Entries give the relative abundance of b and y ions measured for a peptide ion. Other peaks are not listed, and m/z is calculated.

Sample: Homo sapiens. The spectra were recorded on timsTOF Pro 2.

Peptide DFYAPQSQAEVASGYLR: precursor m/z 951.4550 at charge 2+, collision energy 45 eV
497.203 = 797 = b4
508.288 = 974 = y4
722.314 = 354 = b6
765.425 = 519 = y7
894.468 = 557 = y8
965.505 = 771 = y9
1308.654 = 999 = y12
1405.707 = 354 = y13

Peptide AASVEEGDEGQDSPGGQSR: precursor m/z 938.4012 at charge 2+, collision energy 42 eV
262.151 = 999 = y2
587.267 = 823 = b6
601.305 = 790 = y6
644.289 = 571 = b7
688.337 = 692 = y7
759.316 = 648 = b8
803.364 = 406 = y8
888.358 = 571 = b9
988.444 = 834 = y10
1073.438 = 670 = b11
1117.487 = 373 = y11
1289.535 = 516 = y13
1372.550 = 582 = b14
1418.578 = 384 = y14

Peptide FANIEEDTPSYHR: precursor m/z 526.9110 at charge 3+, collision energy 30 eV
312.178 = 257 = y2
330.167 = 373 = y5 2+
333.156 = 336 = b3
380.690 = 145 = y6 2+
446.240 = 218 = b4
475.241 = 247 = y3
562.273 = 518 = y4
567.247 = 188 = y9 2+
575.282 = 115 = b5
623.789 = 188 = y10 2+
659.326 = 999 = y5
704.325 = 33 = b6
716.329 = 399 = y12 2+
760.374 = 481 = y6
819.352 = 191 = b7
875.401 = 201 = y7
920.400 = 112 = b8
1004.443 = 234 = y8
1133.486 = 191 = y9

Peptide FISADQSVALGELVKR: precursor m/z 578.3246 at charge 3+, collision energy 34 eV
261.160 = 349 = b2
303.214 = 365 = y2
402.282 = 328 = y3
443.279 = 414 = y8 2+
492.814 = 999 = y9 2+
515.366 = 521 = y4
534.256 = 134 = b5
536.330 = 365 = y10 2+
644.409 = 311 = y5
657.872 = 322 = y12 2+
662.314 = 301 = b6
693.391 = 381 = y13 2+
701.430 = 537 = y6
736.907 = 290 = y14 2+
814.515 = 263 = y7
848.415 = 317 = b8
885.552 = 940 = y8
919.452 = 193 = b9
984.620 = 328 = y9
1071.652 = 344 = y10
1199.711 = 376 = y11
1314.738 = 193 = y12

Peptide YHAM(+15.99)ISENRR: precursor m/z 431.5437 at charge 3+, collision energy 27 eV
301.130 = 432 = b2
372.167 = 432 = b3
445.263 = 686 = y3
496.751 = 999 = y8 2+
519.202 = 544 = b4
565.280 = 805 = y9 2+
774.422 = 574 = y6

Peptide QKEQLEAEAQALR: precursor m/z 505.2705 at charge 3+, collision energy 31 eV
257.161 = 418 = b2
288.203 = 497 = y2
359.240 = 491 = y3
386.203 = 270 = b3
414.217 = 396 = b7 2+
487.299 = 634 = y4
514.256 = 656 = b9 2+
514.262 = 391 = b4
558.336 = 735 = y5
627.346 = 296 = b5
670.346 = 354 = b12 2+
687.378 = 639 = y6
693.373 = 380 = y12 2+
756.389 = 296 = b6
758.416 = 999 = y7
827.426 = 349 = b7
887.458 = 328 = y8
956.468 = 349 = b8
1000.542 = 248 = y9
1027.505 = 312 = b9

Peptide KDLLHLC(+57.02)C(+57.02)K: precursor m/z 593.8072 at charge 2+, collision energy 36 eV
244.129 = 921 = b2
470.297 = 546 = b4
717.317 = 999 = y5
830.401 = 921 = y6
943.485 = 593 = y7
1040.502 = 859 = b8